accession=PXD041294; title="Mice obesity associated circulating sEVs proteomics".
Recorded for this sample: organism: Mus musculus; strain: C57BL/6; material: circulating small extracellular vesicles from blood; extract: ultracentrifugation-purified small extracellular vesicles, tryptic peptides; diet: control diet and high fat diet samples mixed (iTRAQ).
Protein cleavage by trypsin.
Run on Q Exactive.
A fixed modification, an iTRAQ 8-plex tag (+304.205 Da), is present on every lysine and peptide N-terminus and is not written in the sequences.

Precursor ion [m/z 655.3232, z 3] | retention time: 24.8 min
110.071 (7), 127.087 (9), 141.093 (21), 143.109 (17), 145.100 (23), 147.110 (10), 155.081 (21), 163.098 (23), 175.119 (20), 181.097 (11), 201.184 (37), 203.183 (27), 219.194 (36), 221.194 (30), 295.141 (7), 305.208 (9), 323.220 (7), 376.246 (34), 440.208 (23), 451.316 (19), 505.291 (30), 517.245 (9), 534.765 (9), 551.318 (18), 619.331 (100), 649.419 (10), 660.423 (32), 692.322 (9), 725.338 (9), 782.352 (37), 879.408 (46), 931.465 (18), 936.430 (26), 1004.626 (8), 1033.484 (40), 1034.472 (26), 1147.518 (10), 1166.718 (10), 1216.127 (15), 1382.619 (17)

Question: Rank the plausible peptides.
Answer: AENPTNPGPGGSGYWR (0.99)

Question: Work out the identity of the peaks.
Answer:
- 175.12: y1+
- 725.34: y6+
- 782.35: y7+
- 879.41: y8+
- 440.21: y8++
- 936.43: y9+
- 1033.48: y10+
- 517.25: y10++
- 1147.52: y11+
- 376.25: b1+
- 505.29: b2+
- 619.33: b3+
- 931.47: b6+
- 127.09: PG-CO internal
- 155.08: PG internal

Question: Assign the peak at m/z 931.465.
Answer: The signal at m/z 931.465 is annotated b6+: the first 6 residues (AENPTN), charge 1+.

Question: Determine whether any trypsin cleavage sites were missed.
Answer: No site was missed.

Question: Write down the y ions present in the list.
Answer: y1, y6, y7, y8, y9, y10 and y11.